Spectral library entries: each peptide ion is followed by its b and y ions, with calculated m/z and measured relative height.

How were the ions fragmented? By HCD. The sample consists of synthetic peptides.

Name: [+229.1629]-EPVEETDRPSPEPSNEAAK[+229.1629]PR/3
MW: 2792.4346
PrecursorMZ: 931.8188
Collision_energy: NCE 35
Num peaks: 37
175.119 95 y1
272.172 137 y2
359.213 999 b1
386.256 53 y5++
456.266 74 b2
555.334 126 b3
593.301 137 b8++
599.841 147 y9++
629.430 42 y3
684.377 168 b4
700.467 32 y4
712.888 63 y11++
771.504 210 y5
798.391 231 b12++
804.931 116 y13++
813.419 137 b5
882.981 536 y14++
890.434 21 b14++
914.467 63 b6
940.495 21 y15++
947.455 21 b15++
991.019 105 y16++
1011.976 42 b16++
1014.589 42 y7
1029.494 273 b7
1055.540 126 y17++
1101.621 32 y8
1120.061 42 y18++
1169.595 84 y19++
1185.595 32 b8
1198.674 505 y9
1218.122 862 y20++
1282.648 63 b9
1310.169 137 b20++
1327.717 32 y10
1424.770 137 y11
1608.854 242 y13

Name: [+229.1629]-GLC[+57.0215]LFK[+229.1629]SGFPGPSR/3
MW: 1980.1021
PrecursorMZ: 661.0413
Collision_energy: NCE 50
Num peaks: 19
175.119 609 y1
262.151 30 y2
287.192 709 b1
359.204 140 y3
400.276 519 b2
416.225 130 y4
513.278 519 y5
560.306 999 b3
589.362 120 b6++
632.878 100 b7++
660.346 70 y6
661.389 120 b8++
673.390 450 b4
717.368 160 y7
734.923 20 b9++
804.400 200 y8
820.459 240 b5
1308.726 20 y10
1421.810 10 y11

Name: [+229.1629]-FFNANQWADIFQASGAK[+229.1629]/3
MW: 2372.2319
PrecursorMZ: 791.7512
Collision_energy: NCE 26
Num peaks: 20
376.276 460 y1
395.735 30 y6++
447.313 280 y2
469.269 90 y7++
504.334 729 y3
524.307 40 b2
591.366 999 y4
638.350 60 b3
709.387 110 b4
790.462 360 y6
823.430 150 b5
937.530 430 y7
951.489 599 b6
1137.568 120 b7
1165.641 60 y9
1208.605 150 b8
1236.679 50 y10
1323.632 410 b9
1436.716 260 b10
1583.784 120 b11

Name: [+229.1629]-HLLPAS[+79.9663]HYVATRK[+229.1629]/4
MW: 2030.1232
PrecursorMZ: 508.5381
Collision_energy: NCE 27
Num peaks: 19
240.660 110 b2++
297.202 200 b3++
345.729 20 b4++
352.734 20 y4++
367.229 200 b1
368.556 60 y7+++
376.276 80 y1
381.247 20 b5++
402.269 70 y5++
424.222 30 y8+++
480.252 999 y10+++
480.313 460 b2
483.800 360 y6++
517.946 30 y11+++
552.330 110 y7++
593.397 609 b3
635.829 50 y8++
719.874 250 y10++
761.487 20 b5

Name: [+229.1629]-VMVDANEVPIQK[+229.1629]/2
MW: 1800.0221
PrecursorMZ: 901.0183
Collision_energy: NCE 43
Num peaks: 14
329.239 999 b1
376.276 440 y1
460.279 679 b2
504.334 350 y2
559.348 230 b3
617.418 60 y3
674.374 569 b4
714.471 589 y4
745.412 160 b5
813.540 50 y5
859.455 230 b6
988.497 290 b7
1087.566 60 b8
1127.662 10 y8

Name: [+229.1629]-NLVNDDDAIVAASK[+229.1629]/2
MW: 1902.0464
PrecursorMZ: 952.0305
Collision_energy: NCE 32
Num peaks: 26
344.213 789 b1
376.276 519 y1
457.297 999 b2
463.308 689 y2
534.345 649 y3
556.366 869 b3
605.382 909 y4
670.409 260 b4
704.450 699 y5
785.435 669 b5
817.534 240 y6
888.572 679 y7
900.462 440 b6
1003.599 410 y8
1015.489 719 b7
1086.526 490 b8
1118.625 380 y9
1199.611 480 b9
1233.652 140 y10
1298.679 360 b10
1347.695 430 y11
1369.716 220 b11
1440.753 140 b12
1446.764 210 y12
1527.785 50 b13
1559.848 110 y13

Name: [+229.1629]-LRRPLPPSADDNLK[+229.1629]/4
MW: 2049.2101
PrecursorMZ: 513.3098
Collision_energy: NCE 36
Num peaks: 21
245.184 20 y2++
321.554 110 b6+++
328.232 20 b3++
353.904 70 b7+++
376.276 999 y1
382.915 90 b8+++
406.594 40 b9+++
433.300 30 b5++
444.936 290 b10+++
483.279 370 b11+++
489.360 240 y2
499.355 30 b2
521.293 120 b12+++
573.869 130 b8++
603.403 60 y3
609.388 80 b9++
666.901 250 b10++
718.430 20 y4
724.415 460 b11++
781.436 330 b12++
865.593 10 b5

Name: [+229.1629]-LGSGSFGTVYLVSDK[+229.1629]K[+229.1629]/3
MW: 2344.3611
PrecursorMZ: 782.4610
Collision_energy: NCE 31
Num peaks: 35
343.254 200 b1
367.270 999 y2++
376.276 130 y1
400.276 60 b2
424.784 60 y3++
468.300 180 y4++
487.308 50 b3
517.834 110 y5++
544.329 40 b4
574.376 110 y6++
631.361 60 b5
655.908 110 y7++
705.442 50 y8++
733.534 120 y2
755.966 40 y9++
778.430 70 b6
784.477 70 y10++
835.451 60 b7
848.561 70 y3
858.011 40 y11++
901.527 30 y12++
930.038 70 y13++
935.593 390 y4
973.554 70 y14++
985.554 90 b15++
1002.064 260 y15++
1034.661 240 y5
1035.567 230 b9
1147.745 110 y6
1198.631 150 b10
1310.808 120 y7
1410.783 80 b12
1497.815 10 b13
1567.946 10 y10
1612.842 210 b14

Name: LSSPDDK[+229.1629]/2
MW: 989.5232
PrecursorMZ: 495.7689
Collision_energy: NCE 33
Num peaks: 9
201.123 40 b2
352.195 999 y4++
376.276 140 y1
395.711 350 y5++
491.303 200 y2
606.330 250 y3
703.382 300 y4
790.414 80 y5
877.446 50 y6